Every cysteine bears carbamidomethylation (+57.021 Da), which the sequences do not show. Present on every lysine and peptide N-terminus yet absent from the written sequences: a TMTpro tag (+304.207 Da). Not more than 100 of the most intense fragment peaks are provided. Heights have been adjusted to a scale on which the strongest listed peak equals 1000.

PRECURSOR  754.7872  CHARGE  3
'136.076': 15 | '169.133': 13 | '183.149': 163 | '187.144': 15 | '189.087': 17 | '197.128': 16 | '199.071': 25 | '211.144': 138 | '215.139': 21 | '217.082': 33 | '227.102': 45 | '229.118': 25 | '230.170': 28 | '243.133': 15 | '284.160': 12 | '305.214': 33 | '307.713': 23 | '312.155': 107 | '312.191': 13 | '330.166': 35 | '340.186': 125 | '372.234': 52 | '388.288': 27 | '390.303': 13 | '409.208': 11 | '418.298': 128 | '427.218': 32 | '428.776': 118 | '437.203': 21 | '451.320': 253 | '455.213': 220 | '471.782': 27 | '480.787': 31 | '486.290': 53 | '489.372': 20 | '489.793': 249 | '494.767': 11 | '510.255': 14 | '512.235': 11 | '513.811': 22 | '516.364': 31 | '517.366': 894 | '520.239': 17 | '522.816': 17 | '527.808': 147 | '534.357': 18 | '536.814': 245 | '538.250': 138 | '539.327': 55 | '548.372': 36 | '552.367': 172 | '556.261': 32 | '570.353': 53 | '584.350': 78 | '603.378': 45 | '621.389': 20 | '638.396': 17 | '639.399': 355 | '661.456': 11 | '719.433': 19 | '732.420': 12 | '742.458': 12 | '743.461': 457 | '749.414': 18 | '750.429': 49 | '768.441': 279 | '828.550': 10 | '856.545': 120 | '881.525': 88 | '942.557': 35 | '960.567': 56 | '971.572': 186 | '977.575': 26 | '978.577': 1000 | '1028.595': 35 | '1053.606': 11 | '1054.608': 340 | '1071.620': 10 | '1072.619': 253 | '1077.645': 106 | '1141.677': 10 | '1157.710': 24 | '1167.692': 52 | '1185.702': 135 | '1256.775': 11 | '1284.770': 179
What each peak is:
451.320  y1
552.367  y2
639.399  y3
768.441  y4
881.525  y5
978.577  y6
489.793  y6++
1077.645  y7
539.327  y7++
418.298  b1
517.366  b2
743.461  b4
856.545  b5
971.572  b6
1072.619  b7
1185.702  b8
1284.770  b9
534.357  y2-H2O
621.389  y3-H2O
750.429  y4-H2O
960.567  y6-H2O
480.787  y6-H2O++
1054.608  b7-H2O
1167.692  b8-H2O
390.303  a1
489.372  a2
828.550  a5
1157.710  a8
1256.775  a9
169.133  int VP-CO
183.149  int PL-CO
187.144  int TI-CO
189.087  int ST
197.128  int VP
199.071  int DT-H2O
211.144  int PL
215.139  int TI
217.082  int DT
227.102  int PE
229.118  int LD
243.133  int EL
312.155  int LDT-H2O
330.166  int LDT
340.186  int PEL
427.218  int PLES
455.213  int PELD
556.261  int PELDT
305.214  whole tag
ID: LVPELDTIVPLESTK - very high
Mods: only the fixed ones
Formula: C91[13C]14H178N18[15N]4O31
Mass error: +0.8 ppm
Intensity explained: 82%
Backbone bonds with an ion: 13 of 14
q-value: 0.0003
Protein match: Propionyl-CoA carboxylase beta chain, mitochondrial (PCCB, P05166)
Protein positions: 298-312
Organism: Homo sapiens
Neutral mass: 2261.340 Da

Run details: Species of origin: Homo sapiens. Protease used: trypsin. The spectra come from Orbitrap Fusion Lumos, and fragmentation was by HCD.